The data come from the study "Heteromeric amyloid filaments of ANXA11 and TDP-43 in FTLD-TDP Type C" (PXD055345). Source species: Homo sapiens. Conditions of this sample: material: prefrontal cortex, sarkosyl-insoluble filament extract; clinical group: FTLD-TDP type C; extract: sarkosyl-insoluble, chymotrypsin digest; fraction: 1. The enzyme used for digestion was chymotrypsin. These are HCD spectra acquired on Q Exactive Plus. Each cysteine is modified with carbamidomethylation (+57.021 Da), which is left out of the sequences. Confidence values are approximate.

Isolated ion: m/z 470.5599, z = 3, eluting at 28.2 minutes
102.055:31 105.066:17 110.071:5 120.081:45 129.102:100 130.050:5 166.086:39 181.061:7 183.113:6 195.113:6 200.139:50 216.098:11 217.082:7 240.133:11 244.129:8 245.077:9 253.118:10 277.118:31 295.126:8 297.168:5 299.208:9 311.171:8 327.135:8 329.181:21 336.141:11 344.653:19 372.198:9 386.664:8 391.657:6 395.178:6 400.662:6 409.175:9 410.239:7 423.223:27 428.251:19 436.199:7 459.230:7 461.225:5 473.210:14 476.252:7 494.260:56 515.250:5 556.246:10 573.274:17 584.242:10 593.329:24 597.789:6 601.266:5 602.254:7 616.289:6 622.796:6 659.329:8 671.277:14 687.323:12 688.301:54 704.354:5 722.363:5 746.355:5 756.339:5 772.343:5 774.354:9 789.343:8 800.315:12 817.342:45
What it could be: {"SQRSNDEVAKEF": "99%"}
Modified residues: none; Formula: C58H92N18O23; Calculated mass: 1408.6583 Da; Precursor mass error: -0.3 ppm; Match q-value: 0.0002; Neutral mass: 1408.658 Da
Interpreted peaks: {"immonium E": 102.06, "immonium F": 120.08, "y1+": 166.09, "int(AK)": 200.14, "b2+": 216.10, "int(DE-CO)": 217.08, "int(DE)": 245.08, "y2-H2O+": 277.12, "y2+": 295.13, "y5++": 297.17, "int(VAK)": 299.21, "int(AKE-H2O)": 311.17, "int(AKE)": 329.18, "b6-NH3++": 336.14, "b6++": 344.65, "b3+": 372.20, "b7-NH3++": 400.66, "b7++": 409.18, "y3+": 423.22, "int(EVAK)": 428.25, "b4+": 459.23, "int(RSND)": 473.21, "y4-H2O+": 476.25, "y4+": 494.26, "b5-NH3+": 556.25, "b5+": 573.27, "y5+": 593.33, "y10++": 597.79, "b11++": 622.80, "b6-NH3+": 671.28, "b6+": 688.30, "y6-H2O+": 704.35, "a7+": 789.34, "b7-NH3+": 800.32, "b7+": 817.34}